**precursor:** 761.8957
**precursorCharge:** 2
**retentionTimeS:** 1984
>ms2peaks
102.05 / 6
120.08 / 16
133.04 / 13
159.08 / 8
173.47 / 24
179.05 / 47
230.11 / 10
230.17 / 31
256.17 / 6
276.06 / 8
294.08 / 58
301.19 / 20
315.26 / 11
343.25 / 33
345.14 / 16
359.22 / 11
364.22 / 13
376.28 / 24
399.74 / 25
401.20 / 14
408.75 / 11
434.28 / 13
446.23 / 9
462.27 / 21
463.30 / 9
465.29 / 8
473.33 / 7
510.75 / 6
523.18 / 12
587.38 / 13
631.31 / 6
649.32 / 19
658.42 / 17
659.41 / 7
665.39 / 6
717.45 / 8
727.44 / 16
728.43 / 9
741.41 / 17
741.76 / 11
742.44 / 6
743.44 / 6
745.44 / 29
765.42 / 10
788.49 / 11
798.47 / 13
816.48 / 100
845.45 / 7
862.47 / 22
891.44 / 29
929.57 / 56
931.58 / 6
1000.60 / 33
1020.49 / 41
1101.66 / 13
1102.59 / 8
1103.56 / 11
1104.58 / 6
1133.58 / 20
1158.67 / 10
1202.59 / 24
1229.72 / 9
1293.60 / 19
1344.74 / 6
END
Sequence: [TMT6plex]-LPFASALATGADC[Carbamidomethyl]
Confidence: 0.99
Lower-ranked matches: none
Elemental formula: C64[13C]4H108N15[15N]O21S | Precursor mass error: +4.5 ppm | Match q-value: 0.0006 | Measured neutral mass: 1521.777 Da | Cleavage: one end was not made by the enzyme
Fragment annotation:
| m/z | ion |
|---|---|
| 120.08 | immonium F |
| 133.04 | immonium C(cam) |
| 159.08 | internal-AS |
| 179.05 | y(1) |
| 230.11 | internal-ASA |
| 230.17 | tag ion |
| 256.17 | internal-ALA |
| 276.06 | y(2)-H2O |
| 294.08 | y(2) |
| 315.26 | a(1) |
| 343.25 | b(1) |
| 345.14 | internal-TGAD |
| 523.18 | y(5) |
| 587.38 | b(3) |
| 658.42 | b(4) |
| 717.45 | a(5) |
| 727.44 | b(5)-H2O |
| 745.44 | b(5) |
| 788.49 | a(6) |
| 798.47 | b(6)-H2O |
| 816.48 | b(6) |
| 929.57 | b(7) |
| 1000.60 | b(8) |
| 1101.66 | b(9) |
| 1158.67 | b(10) |
| 1229.72 | b(11) |
| 1344.74 | b(12) |

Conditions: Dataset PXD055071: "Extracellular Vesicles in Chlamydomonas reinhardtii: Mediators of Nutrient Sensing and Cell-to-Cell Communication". Organism(s): Chlamydomonas reinhardtii. Sample conditions: material: extracellular vesicles from culture medium. Protein digestion was performed with trypsin. Precursors were fragmented using HCD; instrument: Orbitrap Fusion.